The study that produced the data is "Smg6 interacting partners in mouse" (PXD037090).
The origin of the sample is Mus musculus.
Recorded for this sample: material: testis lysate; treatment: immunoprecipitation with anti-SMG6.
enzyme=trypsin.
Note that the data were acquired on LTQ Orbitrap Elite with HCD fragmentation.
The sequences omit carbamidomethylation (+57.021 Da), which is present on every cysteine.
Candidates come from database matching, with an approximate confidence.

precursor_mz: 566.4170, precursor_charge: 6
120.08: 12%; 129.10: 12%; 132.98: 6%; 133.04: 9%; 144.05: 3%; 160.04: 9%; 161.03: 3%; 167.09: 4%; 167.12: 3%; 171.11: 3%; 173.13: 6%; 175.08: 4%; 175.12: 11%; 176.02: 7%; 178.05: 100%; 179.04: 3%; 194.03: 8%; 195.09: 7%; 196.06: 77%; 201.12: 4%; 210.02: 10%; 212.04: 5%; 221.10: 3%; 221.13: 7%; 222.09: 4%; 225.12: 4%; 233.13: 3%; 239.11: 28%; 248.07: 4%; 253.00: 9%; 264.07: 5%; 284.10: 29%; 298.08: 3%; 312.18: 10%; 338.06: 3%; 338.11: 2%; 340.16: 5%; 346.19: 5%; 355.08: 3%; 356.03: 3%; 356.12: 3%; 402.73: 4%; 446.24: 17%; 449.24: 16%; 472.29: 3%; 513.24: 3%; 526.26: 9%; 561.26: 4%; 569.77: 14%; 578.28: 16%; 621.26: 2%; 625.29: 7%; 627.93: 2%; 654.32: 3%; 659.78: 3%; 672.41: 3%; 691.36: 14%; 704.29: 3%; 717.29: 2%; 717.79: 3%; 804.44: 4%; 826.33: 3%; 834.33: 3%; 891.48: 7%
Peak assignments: 120.08 Imm-F; 133.04 Imm-C(cam); 175.12 y1; 221.10 b2-H2O; 225.12 y3²⁺; 239.11 b2; 312.18 y2; 340.16 b3; 346.19 y5²⁺; 402.73 y6²⁺; 446.24 y7²⁺; 449.24 y3; 526.26 y8²⁺; 561.26 y9-NH3²⁺; 569.77 y9²⁺; 578.28 y4; 625.29 y10-NH3²⁺; 654.32 b6; 659.78 b11²⁺; 691.36 y5; 717.29 b12²⁺; 717.79 b12²⁺ iso1; 804.44 y6; 891.48 y7
Proposed sequence: THTGEKPYECDDCGKTFTQSCSLLEHHR - almost certain
Chemical formula: C140H213N43O50S3
Precursor error: -0.7 ppm
Cleavages seen: 14 of 27
Precursor neutral mass: 3392.458 Da
Order not shown by the fragments: T1-H2, G4-K6, P7-D11, C13-Q19